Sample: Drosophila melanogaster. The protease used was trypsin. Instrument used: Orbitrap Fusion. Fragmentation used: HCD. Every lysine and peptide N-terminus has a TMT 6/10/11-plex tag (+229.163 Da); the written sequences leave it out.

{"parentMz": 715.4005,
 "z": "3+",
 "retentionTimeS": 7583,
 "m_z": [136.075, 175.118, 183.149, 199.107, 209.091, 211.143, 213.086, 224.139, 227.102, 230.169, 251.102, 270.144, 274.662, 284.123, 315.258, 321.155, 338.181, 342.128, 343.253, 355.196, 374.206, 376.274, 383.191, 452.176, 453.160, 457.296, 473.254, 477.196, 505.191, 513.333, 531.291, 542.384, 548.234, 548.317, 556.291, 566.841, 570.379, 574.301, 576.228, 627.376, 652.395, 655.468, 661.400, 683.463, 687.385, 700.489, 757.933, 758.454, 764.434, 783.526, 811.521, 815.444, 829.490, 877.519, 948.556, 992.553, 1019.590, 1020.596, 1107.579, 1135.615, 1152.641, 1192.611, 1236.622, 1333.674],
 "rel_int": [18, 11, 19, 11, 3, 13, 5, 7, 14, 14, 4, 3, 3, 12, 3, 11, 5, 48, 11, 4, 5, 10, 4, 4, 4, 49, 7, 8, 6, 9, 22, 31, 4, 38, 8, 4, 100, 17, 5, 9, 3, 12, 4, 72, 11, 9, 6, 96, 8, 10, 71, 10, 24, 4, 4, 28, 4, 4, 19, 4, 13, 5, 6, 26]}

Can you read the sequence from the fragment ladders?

With a charge of 3+, the precursor at m/z 715.4005 amounts to 2143.180 Da as a neutral molecule.

y series, C-terminal end first, starting from the mass of water plus a proton (19.018):
y1 175.118: +156.100 = R
y2 338.181: +163.063 = Y
y4 548.317: +210.136 = a gap that fits L/I + P (order open)
y5 661.400: +113.083 = L/I
y6 758.454: +97.054 = P
y7 829.490: +71.036 = A
y8 992.553: +163.063 = Y
y9 1107.579: +115.026 = D
y10 1236.622: +129.043 = E
y11 1333.674: +97.052 = P
Spacing between the final y ion and MH+: 810.51 = unidentified residues

For the b series, read from the N-terminus and start from a proton (1.007):
b1 343.253: +342.246 = L/I with the terminal +229.16
b2 457.296: +114.043 = N
b3 570.379: +113.083 = L/I
b4 683.463: +113.084 = L/I
b5 811.521: +128.058 = Q
b 1152.641: +341.120 = unidentified residues

Result: LNLLQPEDYAPL{210.136}YR, incomplete where a mass is shown. Read L as L or I.

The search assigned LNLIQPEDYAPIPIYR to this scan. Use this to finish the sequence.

PI weighs 210.137, for the gap of 210.136.
Total: 2143.188 Da calculated, 2143.180 Da from the precursor.

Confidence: secure, 99%
Annotation: 136.08 immonium Y; 175.12 y1; 183.15 int(PI-CO); 199.11 int(PE-CO); 209.09 int(PE-H2O); 211.14 int(PI); 227.10 int(PE); 230.17 whole tag; 274.66 y4++; 315.26 a1; 321.16 y2-NH3; 338.18 y2; 342.13 int(PED); 343.25 b1; 374.21 int(PIY); 457.30 b2; 505.19 int(PEDY); 531.29 y4-NH3; 542.38 a3; 548.32 y4; 570.38 b3; 576.23 int(PEDYA); 655.47 a4; 661.40 y5; 683.46 b4; 758.45 y6; 783.53 a5; 811.52 b5; 829.49 y7; 992.55 y8; 1020.60 b7-NH3; 1107.58 y9; 1135.62 b8-NH3; 1152.64 b8; 1236.62 y10; 1333.67 y11